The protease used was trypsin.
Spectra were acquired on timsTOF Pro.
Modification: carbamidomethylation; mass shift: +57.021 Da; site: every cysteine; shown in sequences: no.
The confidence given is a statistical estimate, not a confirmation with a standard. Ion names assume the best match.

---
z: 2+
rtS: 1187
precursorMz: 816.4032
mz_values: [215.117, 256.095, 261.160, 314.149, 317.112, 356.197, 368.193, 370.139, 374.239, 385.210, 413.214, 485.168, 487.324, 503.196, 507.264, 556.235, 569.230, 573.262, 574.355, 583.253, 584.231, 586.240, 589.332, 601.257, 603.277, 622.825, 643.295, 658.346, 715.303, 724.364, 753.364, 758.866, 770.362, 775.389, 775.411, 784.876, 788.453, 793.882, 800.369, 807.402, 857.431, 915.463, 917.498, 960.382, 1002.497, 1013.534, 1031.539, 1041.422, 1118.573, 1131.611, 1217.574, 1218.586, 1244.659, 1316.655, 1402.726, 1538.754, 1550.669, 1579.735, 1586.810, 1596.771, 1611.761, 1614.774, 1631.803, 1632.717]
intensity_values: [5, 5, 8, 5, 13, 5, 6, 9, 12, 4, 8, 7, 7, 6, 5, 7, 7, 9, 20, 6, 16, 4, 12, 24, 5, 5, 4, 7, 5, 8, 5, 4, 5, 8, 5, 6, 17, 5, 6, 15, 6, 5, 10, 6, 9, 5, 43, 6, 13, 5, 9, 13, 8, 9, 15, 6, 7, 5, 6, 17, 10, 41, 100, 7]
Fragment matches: y2 +NK 261.160, y3 +I 374.239, y4 +L 487.324, y5 +S 574.355, y7 +DV 788.453, y8 +E 917.498, y9 +N 1031.539, y11 +NV 1244.659, y11++ 622.825, y12++ +A 658.346, y13 +S 1402.726, b3 +DNS 317.112, b6 +ANV 601.257, b7 +N 715.303, y9-H2O 1013.534, y9-H2O++ 507.264, b4-H2O 370.139, b5-NH3 485.168, b6-H2O 583.253, b6-NH3 584.231, b10-NH3 1041.422, a6 573.262, p-H2O++ 807.402
First choice: DNSANVNEDVSLINK - 99%
Precursor error: +7.4 ppm
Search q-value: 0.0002
Species: Plasmodium berghei
Neutral mass: 1630.792 Da